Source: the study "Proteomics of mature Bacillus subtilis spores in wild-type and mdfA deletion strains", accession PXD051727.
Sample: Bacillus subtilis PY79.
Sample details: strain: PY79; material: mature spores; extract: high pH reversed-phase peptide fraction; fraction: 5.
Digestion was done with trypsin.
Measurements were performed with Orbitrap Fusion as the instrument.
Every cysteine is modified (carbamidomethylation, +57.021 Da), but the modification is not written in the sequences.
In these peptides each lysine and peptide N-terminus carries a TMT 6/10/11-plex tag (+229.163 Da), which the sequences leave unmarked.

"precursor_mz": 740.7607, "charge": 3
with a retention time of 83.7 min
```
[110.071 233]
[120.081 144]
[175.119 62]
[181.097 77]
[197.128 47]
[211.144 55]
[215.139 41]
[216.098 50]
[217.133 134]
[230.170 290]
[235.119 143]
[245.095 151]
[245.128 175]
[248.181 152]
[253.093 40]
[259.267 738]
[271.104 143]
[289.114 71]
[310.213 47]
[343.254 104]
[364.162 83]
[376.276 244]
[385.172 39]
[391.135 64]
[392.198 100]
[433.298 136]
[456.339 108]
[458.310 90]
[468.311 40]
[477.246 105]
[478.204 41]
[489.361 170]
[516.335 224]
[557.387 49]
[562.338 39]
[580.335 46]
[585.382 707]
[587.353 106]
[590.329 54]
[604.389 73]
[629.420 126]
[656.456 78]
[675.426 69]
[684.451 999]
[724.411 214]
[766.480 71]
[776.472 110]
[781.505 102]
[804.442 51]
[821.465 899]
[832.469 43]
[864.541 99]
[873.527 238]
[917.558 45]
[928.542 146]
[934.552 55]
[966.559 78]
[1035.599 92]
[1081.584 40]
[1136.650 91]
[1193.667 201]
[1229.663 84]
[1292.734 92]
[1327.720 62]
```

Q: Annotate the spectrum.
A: 175.119 y1, 458.310 y4, 587.353 y5, 724.411 y6, 821.465 y7, 934.552 y8, 1035.599 y9, 1136.650 y10, 1193.667 y11, 1292.734 y12, 343.254 b1, 456.339 b2, 585.382 b3, 684.451 b4, 781.505 b5, 928.542 b6, 804.442 y7-NH3, 864.541 b6-CH4SO, 557.387 a3, 656.456 a4, 197.128 int VP, 211.144 int IP, 215.139 int TI, 235.119 int PH, 245.095 int PM(+15.99), 364.162 int PHE, 477.246 int IPHE, 590.329 int PHEII, 110.071 immonium H, 230.170 tag ion

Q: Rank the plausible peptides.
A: LIEVPM(+15.99)VGTTIPHEIIGR
Match probability: 99%

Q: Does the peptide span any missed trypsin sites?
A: No missed sites.

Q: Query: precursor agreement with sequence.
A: Against the calculated m/z of 740.7590, the error is +2.3 ppm.

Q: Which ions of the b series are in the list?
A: b1, b2, b3, b4, b5 and b6.

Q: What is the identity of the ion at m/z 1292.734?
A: mz=1292.734; ion=y12; description=the last 12 residues (VGTTIPHEIIGR), charge 1+